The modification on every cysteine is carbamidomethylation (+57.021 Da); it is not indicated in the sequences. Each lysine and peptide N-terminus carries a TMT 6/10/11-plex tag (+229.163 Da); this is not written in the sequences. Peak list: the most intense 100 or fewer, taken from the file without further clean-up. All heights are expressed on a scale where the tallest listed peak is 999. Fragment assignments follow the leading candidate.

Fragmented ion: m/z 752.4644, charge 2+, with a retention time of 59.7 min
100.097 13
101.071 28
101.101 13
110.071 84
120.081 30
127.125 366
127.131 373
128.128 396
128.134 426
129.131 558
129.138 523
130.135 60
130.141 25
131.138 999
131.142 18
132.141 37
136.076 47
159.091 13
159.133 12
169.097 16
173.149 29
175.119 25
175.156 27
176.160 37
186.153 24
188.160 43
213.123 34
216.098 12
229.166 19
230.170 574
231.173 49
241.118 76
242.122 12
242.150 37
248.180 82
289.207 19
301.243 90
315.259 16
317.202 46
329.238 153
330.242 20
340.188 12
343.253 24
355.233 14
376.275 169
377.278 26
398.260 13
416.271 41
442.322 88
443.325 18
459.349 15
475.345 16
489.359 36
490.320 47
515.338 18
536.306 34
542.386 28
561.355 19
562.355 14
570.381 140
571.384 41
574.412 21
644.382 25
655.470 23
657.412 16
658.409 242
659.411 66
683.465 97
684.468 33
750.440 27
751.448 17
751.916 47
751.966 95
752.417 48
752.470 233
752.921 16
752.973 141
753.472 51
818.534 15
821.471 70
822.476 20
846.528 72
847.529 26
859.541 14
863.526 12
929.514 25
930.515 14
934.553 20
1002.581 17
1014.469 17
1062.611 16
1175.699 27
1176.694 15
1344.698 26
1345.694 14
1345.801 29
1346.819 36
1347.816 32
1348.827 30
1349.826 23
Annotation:
y(1): 376.275
y(2): 490.320
y(3): 561.355
y(4): 658.409
y(5): 821.471
y(6): 934.553
y(7): 1062.611
y(8): 1175.699
b(1): 329.238
b(2): 442.322
b(3): 570.381
b(4): 683.465
b(5): 846.528
a(1): 301.243
a(3): 542.386
a(4): 655.470
a(5): 818.534
prec^2: 752.470
internal LQL: 355.233
Q immonium: 101.071
Y immonium: 136.076
cleaved tag: 230.170
tag reporter: 127.125
tag reporter: 127.131
tag reporter: 128.128
tag reporter: 128.134
tag reporter: 129.131
tag reporter: 129.138
tag reporter: 130.135
tag reporter: 130.141
tag reporter: 131.138
tag reporter: 131.142
tag reporter iso1: 132.141
cleaved tag iso1: 231.173
b(1) iso1: 330.242
y(1) iso1: 377.278
b(2) iso1: 443.325
y(3) iso1: 562.355
b(3) iso1: 571.384
y(4) iso1: 659.411
b(4) iso1: 684.468
prec^2 iso1: 752.973
prec^2 iso2: 753.472
y(5) iso1: 822.476
b(5) iso1: 847.529
y(8) iso1: 1176.694
Possible peptides:
#1 VLQLYPANK - 99%
Modified residues: only the fixed ones
Elemental formula: C65[13C]8H120N14[15N]2O17
Calculated monoisotopic mass: 1502.9226 Da
Precursor mass error: -5.6 ppm
Matched intensity: 81%
Bonds covered: 8 of 8
Residues the ladder does not order: none

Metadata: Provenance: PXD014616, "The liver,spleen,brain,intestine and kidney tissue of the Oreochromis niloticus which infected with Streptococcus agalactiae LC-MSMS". Taxonomy: Oreochromis niloticus niloticus. Sample conditions: fraction: 10. Protease used: trypsin. The instrument was Q Exactive, and the fragmentation method was HCD.